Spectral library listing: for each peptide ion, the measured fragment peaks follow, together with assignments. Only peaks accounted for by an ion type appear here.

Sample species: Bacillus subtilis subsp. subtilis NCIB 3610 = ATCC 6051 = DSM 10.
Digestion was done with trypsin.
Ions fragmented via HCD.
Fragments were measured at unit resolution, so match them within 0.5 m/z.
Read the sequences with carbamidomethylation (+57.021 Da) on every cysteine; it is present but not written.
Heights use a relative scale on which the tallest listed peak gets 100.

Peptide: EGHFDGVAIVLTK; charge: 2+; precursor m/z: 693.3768
[248.10, 52] [y2], [306.09, 33] [b3-18], [324.11, 64] [b3], [361.16, 44] [y3]
[443.18, 15] [a4 or y4-17], [460.25, 25] [y4], [568.19, 11] [b5-18], [573.29, 12] [y5]
[600.48, 36] [y11(2+)], [625.06, 11] [b6-18], [627.26, 11] [y6-17], [644.39, 13] [y6]
[684.35, 100] [precursor-18(2+)], [724.30, 12] [b7-18], [742.24, 22] [b7], [800.34, 12] [y8]
[813.26, 43] [b8], [915.42, 21] [y9], [916.39, 11] [y9 M+1], [926.31, 28] [b9]
[1062.48, 18] [y10], [1063.41, 12] [y10 M+1]
Est. probability: 99%

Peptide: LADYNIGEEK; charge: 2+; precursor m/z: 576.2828
[258.17, 19] [y2-18], [276.14, 27] [y2], [300.17, 34] [b3], [405.15, 9] [y3]
[435.23, 6] [a4], [444.23, 6] [y4-18], [462.14, 69] [y4], [558.19, 59] [y5-17]
[689.26, 40] [y6], [690.33, 9] [b6], [852.34, 43] [y7], [853.37, 8] [y7 M+1]
[949.36, 9] [y8-18], [967.36, 100] [y8], [968.43, 33] [y8 M+1], [1038.45, 55] [y9]
[1039.51, 24] [y9 M+1]
Est. probability: 99%